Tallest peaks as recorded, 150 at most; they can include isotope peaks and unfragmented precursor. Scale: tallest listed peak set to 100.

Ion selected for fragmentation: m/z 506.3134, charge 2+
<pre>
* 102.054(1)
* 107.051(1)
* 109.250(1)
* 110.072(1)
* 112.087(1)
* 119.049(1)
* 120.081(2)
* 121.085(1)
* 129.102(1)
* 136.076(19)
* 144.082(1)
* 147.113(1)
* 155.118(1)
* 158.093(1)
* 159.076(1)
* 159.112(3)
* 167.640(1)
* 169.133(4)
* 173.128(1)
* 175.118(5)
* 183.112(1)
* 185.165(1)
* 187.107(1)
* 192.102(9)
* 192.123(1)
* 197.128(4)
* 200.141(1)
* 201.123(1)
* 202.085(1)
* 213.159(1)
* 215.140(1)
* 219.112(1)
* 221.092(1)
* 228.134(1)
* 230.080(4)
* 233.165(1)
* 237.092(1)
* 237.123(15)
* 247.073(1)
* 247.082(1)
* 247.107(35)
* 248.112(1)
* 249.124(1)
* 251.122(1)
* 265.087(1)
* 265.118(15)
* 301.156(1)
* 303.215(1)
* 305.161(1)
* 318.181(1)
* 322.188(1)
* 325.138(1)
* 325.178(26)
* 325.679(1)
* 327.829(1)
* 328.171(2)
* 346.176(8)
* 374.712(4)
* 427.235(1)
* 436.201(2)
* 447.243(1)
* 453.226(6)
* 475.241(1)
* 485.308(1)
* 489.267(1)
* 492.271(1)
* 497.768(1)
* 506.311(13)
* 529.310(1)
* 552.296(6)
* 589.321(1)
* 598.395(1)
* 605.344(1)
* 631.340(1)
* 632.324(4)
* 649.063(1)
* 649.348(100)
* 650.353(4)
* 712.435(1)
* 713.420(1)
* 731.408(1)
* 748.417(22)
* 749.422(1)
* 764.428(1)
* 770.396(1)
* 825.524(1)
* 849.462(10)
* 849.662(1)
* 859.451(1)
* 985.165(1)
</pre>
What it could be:
  SVLNLPAIGK: strong
Elemental formula: C46H82N12O13; Explained intensity: 6%; Cleavages seen: 5 of 9; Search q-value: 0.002; Precursor neutral mass: 1010.612 Da; Residues the ladder does not order: S1-V2, P6-G9
Identified fragments: parent^2 (506.311) | a2 (159.112) | y5 (485.308) | y7 (712.435) | y8 (825.524) | y1-H2O (129.102) | b2 (187.107) | y6 (598.395) | y1 (147.113)
Probable co-eluting peptide: YTVPVMFR (2+), giving y1 (175.118) | b2 (265.118) | y2 (322.188) | y3 (453.226) | y4 (552.296) | y5 (649.348) | y6 (748.417) | y7 (849.462)

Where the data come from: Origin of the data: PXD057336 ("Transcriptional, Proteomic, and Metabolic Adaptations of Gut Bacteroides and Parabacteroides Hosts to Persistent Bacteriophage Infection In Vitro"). The digesting enzyme was trypsin. Acquisition details: instrument Orbitrap Exploris 480, fragmentation HCD.